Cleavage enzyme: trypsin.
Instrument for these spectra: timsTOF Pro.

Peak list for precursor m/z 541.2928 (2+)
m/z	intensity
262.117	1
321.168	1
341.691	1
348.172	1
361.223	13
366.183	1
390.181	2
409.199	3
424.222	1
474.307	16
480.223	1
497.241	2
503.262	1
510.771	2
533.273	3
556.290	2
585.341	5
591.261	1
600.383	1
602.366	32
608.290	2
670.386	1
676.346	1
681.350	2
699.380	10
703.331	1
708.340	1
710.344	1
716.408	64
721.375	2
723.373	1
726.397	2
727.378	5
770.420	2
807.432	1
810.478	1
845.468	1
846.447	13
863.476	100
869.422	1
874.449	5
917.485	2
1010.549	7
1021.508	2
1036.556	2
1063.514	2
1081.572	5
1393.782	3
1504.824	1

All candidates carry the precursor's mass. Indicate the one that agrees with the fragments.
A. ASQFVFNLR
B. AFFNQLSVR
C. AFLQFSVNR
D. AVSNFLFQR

The answer is B. The number of matched b and y ions is 2 for A, 10 for B, 2 for C and 1 for D.

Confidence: 0.99
Fragment assignments:
m/z 361.223: y3
m/z 474.307: y4
m/z 602.366: y5
m/z 716.408: y6
m/z 863.476: y7
m/z 1010.549: y8
m/z 366.183: b3
m/z 480.223: b4
m/z 608.290: b5
m/z 721.375: b6
m/z 585.341: y5-17
m/z 699.380: y6-17
m/z 845.468: y7-18
m/z 846.447: y7-17
m/z 348.172: b3-18
m/z 591.261: b5-17
m/z 390.181: int. FNQ
m/z 503.262: int. FNQL